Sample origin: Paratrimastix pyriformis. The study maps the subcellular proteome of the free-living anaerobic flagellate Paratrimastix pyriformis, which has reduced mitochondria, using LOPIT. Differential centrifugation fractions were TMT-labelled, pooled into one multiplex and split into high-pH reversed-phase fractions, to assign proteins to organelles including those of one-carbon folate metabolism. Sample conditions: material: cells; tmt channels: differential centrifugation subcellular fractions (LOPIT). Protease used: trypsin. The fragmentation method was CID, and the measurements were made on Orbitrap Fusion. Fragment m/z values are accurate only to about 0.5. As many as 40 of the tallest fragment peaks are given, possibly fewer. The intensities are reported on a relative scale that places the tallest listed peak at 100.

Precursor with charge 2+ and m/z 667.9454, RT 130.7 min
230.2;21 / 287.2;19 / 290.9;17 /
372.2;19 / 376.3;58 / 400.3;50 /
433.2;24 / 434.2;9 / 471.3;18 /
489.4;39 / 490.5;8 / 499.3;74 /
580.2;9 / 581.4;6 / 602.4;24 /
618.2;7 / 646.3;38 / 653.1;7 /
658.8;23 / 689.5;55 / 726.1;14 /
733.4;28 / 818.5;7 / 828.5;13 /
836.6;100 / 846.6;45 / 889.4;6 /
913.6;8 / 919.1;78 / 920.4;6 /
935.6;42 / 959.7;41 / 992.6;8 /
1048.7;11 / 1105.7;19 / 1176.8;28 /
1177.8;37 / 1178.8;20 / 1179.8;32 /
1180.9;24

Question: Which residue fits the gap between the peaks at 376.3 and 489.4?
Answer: That is a gap of 113.1, so it matches leucine or isoleucine (L/I) (residue mass 113.1).

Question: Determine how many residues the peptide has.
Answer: A total of 8 residues.

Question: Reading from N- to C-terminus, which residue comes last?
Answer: Lysine (K)

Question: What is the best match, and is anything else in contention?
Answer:
1. (tmt)-GLVFSLIK(tmt) (firm, 99%)

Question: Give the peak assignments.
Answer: [(287.2, "b1"), (372.2, "a2"), (376.3, "y1"), (400.3, "b2"), (471.3, "a3 or y2-H2O"), (489.4, "y2"), (490.5, "y2 isotope"), (499.3, "b3"), (602.4, "y3"), (646.3, "b4"), (658.8, "p-H2O^2"), (689.5, "y4"), (733.4, "b5"), (828.5, "b6-H2O"), (836.6, "y5"), (846.6, "b6"), (935.6, "y6"), (959.7, "b7"), (1048.7, "y7")]

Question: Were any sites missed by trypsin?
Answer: No missed cleavages.

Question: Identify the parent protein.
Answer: Oxysterol-binding protein 9 (PAPYR_4376, A0ABQ8USB9), residues 116 to 123.

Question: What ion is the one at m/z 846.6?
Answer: m/z: 846.6 | Ion: b6 | Description: the first 6 residues (GLVFSL), charge 1+

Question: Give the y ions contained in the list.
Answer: y1, y2, y3, y4, y5, y6 and y7.